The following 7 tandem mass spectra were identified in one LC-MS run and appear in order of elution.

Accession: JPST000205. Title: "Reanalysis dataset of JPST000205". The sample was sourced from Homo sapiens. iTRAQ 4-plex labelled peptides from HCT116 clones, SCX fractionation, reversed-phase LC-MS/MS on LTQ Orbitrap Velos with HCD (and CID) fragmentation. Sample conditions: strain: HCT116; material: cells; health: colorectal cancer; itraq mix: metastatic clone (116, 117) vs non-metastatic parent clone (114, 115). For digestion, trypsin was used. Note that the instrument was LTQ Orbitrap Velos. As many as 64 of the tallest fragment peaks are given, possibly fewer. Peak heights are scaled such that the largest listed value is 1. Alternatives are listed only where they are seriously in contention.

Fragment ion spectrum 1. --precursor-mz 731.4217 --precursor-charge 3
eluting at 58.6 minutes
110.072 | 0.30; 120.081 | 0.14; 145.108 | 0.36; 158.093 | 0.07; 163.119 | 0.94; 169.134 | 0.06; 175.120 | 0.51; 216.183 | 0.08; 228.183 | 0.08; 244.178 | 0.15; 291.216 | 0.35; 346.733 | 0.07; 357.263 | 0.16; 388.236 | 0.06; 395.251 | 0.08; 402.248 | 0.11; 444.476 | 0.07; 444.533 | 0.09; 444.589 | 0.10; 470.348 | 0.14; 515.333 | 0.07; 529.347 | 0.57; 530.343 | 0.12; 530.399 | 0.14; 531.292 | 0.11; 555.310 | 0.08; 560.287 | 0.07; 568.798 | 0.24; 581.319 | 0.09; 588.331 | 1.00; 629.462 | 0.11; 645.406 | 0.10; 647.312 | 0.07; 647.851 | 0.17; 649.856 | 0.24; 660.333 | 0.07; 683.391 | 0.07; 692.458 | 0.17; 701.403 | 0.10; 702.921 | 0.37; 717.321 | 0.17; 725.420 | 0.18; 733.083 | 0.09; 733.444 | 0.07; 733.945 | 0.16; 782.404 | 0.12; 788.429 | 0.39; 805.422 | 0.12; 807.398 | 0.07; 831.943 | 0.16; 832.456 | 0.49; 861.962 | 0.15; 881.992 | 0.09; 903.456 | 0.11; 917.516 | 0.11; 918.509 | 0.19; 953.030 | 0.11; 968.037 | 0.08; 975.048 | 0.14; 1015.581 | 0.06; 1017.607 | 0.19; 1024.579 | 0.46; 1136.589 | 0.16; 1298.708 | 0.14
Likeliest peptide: (itraq4)-IK(itraq4)VC(cam)IDK(itraq4)DSGDVAALR
How sure: 0.99
Not ruled out: none found
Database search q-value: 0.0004 | Taxon: Homo sapiens | Observed mass: 2191.243 Da
Fragment annotation: 145.11 is cleaved tag; 158.09 is y1-NH3; 175.12 is y1; 388.24 is int. DK(itraq4); 395.25 is b4++; 529.35 is y5; 530.34 is y5 13C; 530.40 is b2; 588.33 is y10++; 629.46 is b3; 645.41 is b7++; 683.39 is y7-H2O; 701.40 is y7; 702.92 is b8++; 725.42 is prec-H2O+++; 782.40 is y13++; 788.43 is y8; 831.94 is y14++; 832.46 is b11++; 881.99 is b12++; 903.46 is y9; 917.52 is b13++; 953.03 is b14++; 968.04 is y15++; 1017.61 is b6

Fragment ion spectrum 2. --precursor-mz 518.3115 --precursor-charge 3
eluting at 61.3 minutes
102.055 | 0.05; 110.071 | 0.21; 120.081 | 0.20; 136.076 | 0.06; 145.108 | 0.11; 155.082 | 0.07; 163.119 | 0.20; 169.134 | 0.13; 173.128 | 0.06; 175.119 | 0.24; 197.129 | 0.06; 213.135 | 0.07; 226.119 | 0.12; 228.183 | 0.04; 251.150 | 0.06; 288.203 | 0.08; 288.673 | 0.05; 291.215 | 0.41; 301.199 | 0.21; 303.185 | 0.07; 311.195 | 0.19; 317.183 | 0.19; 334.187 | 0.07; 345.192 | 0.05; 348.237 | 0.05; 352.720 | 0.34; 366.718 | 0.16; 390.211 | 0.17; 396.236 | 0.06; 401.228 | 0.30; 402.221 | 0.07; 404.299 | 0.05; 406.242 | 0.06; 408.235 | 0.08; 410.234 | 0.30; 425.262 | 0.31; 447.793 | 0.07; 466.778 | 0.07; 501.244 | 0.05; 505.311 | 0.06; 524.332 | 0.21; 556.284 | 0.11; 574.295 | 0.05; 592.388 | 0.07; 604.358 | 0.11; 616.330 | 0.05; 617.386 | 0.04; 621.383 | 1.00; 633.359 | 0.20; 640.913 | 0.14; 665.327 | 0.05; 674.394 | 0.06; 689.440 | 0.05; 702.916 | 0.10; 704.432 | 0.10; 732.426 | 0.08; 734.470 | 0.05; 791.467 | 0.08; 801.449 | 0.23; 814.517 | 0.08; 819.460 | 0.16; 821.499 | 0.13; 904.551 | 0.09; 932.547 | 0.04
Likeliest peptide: (itraq4)-RFQGVSLPVHLR
How sure: 0.99
Not ruled out: none found
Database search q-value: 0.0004 | Taxon: Homo sapiens | Observed mass: 1551.913 Da
Fragment annotation: 110.07 is immonium H; 120.08 is immonium F; 145.11 is cleaved tag; 169.13 is int. PV-CO; 175.12 is y1; 197.13 is int. PV; 213.14 is y3++; 251.15 is int. HL; 288.20 is y2; 288.67 is b3++; 311.20 is y5++; 317.18 is b4++; 334.19 is int. PVH; 366.72 is b5++; 401.23 is b6-H2O++; 408.24 is y3-NH3; 410.23 is b6++; 425.26 is y3; 466.78 is b7++; 524.33 is y4; 604.36 is y5-NH3; 616.33 is b4-NH3; 621.38 is y5; 633.36 is b4; 704.43 is a5; 732.43 is b5; 734.47 is y6; 791.47 is a6; 801.45 is b6-H2O; 819.46 is b6; 821.50 is y7; 904.55 is a7; 932.55 is b7

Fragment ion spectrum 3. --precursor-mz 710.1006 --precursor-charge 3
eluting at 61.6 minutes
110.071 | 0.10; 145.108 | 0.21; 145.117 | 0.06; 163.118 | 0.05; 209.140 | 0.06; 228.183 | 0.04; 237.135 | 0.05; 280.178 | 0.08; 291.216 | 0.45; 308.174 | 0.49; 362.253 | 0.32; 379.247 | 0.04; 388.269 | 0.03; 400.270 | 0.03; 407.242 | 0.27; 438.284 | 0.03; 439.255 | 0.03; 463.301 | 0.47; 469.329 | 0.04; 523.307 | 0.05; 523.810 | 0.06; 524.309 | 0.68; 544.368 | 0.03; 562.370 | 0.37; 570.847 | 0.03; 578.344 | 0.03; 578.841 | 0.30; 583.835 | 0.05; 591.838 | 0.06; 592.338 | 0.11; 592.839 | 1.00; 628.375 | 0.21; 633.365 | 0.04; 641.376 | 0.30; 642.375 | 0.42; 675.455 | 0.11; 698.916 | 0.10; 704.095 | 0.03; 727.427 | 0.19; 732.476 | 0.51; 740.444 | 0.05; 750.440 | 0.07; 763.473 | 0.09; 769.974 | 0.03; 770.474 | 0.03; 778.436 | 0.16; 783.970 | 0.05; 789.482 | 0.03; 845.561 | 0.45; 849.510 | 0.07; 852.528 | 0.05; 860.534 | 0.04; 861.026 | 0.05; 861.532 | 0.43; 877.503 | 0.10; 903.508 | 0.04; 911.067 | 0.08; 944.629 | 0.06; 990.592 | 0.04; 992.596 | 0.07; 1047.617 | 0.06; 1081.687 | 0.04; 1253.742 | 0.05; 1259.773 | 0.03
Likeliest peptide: (itraq4)-YVPVK(itraq4)GDHVIGIVTAK(itraq4)
How sure: 0.99
Not ruled out: none found
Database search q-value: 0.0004 | Taxon: Homo sapiens | Observed mass: 2127.280 Da
Fragment annotation: 110.07 is immonium H; 145.11 is cleaved tag; 209.14 is int. HV-CO; 237.14 is int. HV; 280.18 is a1; 291.22 is y1; 308.17 is b1; 362.25 is y2; 379.25 is a2; 407.24 is b2; 438.28 is b5++; 463.30 is y3; 469.33 is int. PVK(itraq4); 524.31 is b7++; 544.37 is y4-H2O; 562.37 is y4; 583.84 is b8-H2O++; 592.84 is b8++; 633.37 is b9-H2O++; 641.38 is int. PVK(itraq4)GD; 642.38 is b9++; 675.46 is y5; 698.92 is b10++; 704.10 is prec-H2O+++; 727.43 is b11++; 732.48 is y6; 763.47 is y12++; 778.44 is int. PVK(itraq4)GDH; 783.97 is b12++; 845.56 is y7; 852.53 is y14-H2O++; 861.53 is y14++; 911.07 is y15++; 944.63 is y8; 1047.62 is b7; 1081.69 is y9; 1253.74 is y11

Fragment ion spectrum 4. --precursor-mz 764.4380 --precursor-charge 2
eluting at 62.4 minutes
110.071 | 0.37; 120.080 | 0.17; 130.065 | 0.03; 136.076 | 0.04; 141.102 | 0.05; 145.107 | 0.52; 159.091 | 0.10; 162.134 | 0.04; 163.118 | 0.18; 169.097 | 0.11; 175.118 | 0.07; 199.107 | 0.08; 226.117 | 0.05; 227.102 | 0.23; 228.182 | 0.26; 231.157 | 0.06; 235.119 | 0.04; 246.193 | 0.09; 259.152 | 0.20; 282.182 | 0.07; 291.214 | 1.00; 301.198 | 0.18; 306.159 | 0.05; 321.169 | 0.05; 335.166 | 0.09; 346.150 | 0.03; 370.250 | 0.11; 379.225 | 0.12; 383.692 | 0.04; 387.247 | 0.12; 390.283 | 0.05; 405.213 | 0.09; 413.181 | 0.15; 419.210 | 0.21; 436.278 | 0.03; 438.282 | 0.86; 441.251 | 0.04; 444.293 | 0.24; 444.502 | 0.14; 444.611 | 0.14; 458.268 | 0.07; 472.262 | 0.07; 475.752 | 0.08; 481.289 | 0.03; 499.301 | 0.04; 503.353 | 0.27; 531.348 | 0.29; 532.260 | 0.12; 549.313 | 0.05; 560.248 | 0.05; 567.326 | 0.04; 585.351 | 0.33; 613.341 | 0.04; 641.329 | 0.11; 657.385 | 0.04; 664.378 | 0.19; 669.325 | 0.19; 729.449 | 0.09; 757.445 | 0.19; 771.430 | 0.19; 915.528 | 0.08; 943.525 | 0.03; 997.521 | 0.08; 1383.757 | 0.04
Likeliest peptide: (itraq4)-NK(itraq4)PEWFFK(itraq4)
How sure: 0.99
Not ruled out: none found
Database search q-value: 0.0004 | Taxon: Homo sapiens | Observed mass: 1526.861 Da
Fragment annotation: 120.08 is immonium F; 145.11 is cleaved tag; 159.09 is immonium W; 199.11 is int. PE-CO; 227.10 is int. PE; 231.16 is a1; 259.15 is b1; 291.21 is y1; 370.25 is int. K(itraq4)P; 379.23 is b4++; 413.18 is int. PEW; 438.28 is y2; 472.26 is b5++; 481.29 is int. K(itraq4)PE-H2O; 499.30 is int. K(itraq4)PE; 503.35 is a2; 531.35 is b2; 560.25 is int. PEWF; 585.35 is y3; 729.45 is a4; 757.45 is b4; 771.43 is y4; 915.53 is a5; 943.53 is b5; 997.52 is y6

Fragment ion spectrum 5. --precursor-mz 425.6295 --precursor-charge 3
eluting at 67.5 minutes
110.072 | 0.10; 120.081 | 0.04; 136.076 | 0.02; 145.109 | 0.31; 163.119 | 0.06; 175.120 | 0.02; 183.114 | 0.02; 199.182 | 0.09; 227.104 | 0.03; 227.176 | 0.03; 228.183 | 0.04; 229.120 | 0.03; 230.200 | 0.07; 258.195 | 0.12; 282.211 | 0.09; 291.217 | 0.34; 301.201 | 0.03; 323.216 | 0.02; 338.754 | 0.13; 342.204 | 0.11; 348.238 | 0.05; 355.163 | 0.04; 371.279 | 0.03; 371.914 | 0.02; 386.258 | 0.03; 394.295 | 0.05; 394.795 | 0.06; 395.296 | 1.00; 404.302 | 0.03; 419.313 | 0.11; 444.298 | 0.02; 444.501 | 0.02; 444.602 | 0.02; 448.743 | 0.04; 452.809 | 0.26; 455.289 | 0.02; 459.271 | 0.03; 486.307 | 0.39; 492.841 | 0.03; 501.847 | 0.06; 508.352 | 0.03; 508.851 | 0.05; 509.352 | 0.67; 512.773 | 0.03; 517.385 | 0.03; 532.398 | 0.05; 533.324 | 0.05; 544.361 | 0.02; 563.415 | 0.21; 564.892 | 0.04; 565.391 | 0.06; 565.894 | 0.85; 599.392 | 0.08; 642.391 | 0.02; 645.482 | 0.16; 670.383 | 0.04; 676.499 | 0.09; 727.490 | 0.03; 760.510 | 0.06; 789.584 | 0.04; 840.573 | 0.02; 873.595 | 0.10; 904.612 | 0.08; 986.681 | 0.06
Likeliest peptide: (itraq4)-ILDLIK(itraq4)K(itraq4)
How sure: 0.85
Not ruled out: (itraq4)-LIDLLK(itraq4)K(itraq4) (0.15)
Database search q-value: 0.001 | Observed mass: 1273.867 Da
Fragment annotation (first sequence): 145.11 is cleaved tag; 199.18 is int. LI-CO; 227.18 is int. LI; 229.12 is int. LD; 230.20 is a1; 258.20 is b1; 282.21 is y2++; 291.22 is y1; 338.75 is y3++; 342.20 is int. LDL; 371.28 is b2; 395.30 is y4++; 444.30 is y5-NH3++; 452.81 is y5++; 455.29 is int. LDLI; 486.31 is b3; 492.84 is b6++; 509.35 is y6++; 563.42 is y2; 599.39 is b4; 676.50 is y3; 789.58 is y4; 904.61 is y5

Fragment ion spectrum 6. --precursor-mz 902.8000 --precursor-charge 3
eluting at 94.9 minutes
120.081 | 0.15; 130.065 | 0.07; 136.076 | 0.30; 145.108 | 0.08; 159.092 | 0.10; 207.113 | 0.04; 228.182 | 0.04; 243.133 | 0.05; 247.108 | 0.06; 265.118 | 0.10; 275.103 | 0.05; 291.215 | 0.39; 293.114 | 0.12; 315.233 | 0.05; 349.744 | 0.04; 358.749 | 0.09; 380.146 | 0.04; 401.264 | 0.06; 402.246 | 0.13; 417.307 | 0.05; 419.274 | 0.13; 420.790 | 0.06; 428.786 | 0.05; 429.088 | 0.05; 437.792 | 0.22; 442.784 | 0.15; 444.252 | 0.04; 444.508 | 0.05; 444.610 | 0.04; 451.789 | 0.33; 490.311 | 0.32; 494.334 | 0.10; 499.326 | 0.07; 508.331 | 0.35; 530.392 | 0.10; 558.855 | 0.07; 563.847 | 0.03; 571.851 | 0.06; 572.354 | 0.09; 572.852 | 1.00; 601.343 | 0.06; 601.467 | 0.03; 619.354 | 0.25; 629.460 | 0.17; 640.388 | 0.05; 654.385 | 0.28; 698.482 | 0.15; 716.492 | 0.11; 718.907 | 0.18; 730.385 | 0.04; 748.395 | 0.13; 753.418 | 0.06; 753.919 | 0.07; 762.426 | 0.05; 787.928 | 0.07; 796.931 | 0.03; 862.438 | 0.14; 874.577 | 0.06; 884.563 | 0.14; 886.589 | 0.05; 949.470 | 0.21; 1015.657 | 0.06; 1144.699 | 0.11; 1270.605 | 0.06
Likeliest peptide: (itraq4)-K(itraq4)IVSWLEYESSFSNEEAQK(itraq4)
How sure: 0.99
Not ruled out: none found
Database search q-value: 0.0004 | Taxon: Homo sapiens | Observed mass: 2705.378 Da
Fragment annotation: 120.08 is immonium F; 136.08 is immonium Y; 145.11 is cleaved tag; 159.09 is immonium W; 243.13 is int. LE; 265.12 is int. EY-CO; 275.10 is int. EY-H2O; 291.22 is y1; 293.11 is int. EY; 315.23 is b3++; 349.74 is b4-H2O++; 358.75 is b4++; 380.15 is int. YES; 401.26 is y2-H2O; 402.25 is y2-NH3; 417.31 is b1; 419.27 is y2; 442.78 is b5-H2O++; 451.79 is b5++; 490.31 is y3; 499.33 is b6-H2O++; 508.33 is b6++; 530.39 is b2; 563.85 is b7-H2O++; 572.85 is b7++; 601.34 is y4-H2O; 601.47 is a3; 619.35 is y4; 629.46 is b3; 654.39 is b8++; 698.48 is b4-H2O; 716.49 is b4; 718.91 is b9++; 730.39 is y5-H2O; 748.40 is y5; 753.42 is b10-H2O++; 753.92 is b10-H2O++ 13C; 762.43 is b10++; 796.93 is b11-H2O++; 862.44 is y6; 884.56 is b5-H2O; 949.47 is y7; 1015.66 is b6; 1144.70 is b7; 1270.61 is y10

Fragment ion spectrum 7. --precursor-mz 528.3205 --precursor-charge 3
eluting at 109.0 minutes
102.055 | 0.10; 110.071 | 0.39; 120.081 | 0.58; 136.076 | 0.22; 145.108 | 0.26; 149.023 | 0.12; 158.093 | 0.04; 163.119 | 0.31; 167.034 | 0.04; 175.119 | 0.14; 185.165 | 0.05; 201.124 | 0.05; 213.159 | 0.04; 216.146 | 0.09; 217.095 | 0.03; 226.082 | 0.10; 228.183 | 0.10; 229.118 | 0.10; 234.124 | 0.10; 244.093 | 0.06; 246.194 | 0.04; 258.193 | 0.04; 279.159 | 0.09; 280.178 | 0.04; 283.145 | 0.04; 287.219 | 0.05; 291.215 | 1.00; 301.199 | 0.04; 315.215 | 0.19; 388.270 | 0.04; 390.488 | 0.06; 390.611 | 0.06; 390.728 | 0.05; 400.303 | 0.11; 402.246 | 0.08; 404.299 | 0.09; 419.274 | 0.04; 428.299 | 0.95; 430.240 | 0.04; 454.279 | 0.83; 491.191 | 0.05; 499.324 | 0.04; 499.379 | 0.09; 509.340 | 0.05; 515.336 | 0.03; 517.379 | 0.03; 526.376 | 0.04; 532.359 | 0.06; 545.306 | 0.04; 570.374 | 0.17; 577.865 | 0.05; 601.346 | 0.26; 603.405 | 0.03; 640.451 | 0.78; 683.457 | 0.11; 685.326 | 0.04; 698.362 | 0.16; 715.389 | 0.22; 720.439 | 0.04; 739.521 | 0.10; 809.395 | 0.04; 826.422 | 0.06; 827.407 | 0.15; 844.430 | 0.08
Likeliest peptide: (itraq4)-AVIVLVENFYK(itraq4)
How sure: 0.99
Not ruled out: none found
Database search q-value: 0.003 | Taxon: Homo sapiens | Observed mass: 1581.940 Da
Fragment annotation: 102.06 is immonium E; 120.08 is immonium F; 136.08 is immonium Y; 145.11 is cleaved tag; 185.17 is int. VI-CO; 201.12 is int. VE-CO; 213.16 is int. VI; 216.15 is b1; 226.08 is int. EN-H2O; 229.12 is int. VE; 244.09 is int. EN; 287.22 is a2; 291.22 is y1; 315.22 is b2; 400.30 is a3; 428.30 is b3; 454.28 is y2; 601.35 is y3; 640.45 is b5; 698.36 is y4-NH3; 715.39 is y4; 739.52 is b6; 826.42 is y5-H2O; 827.41 is y5-NH3; 844.43 is y5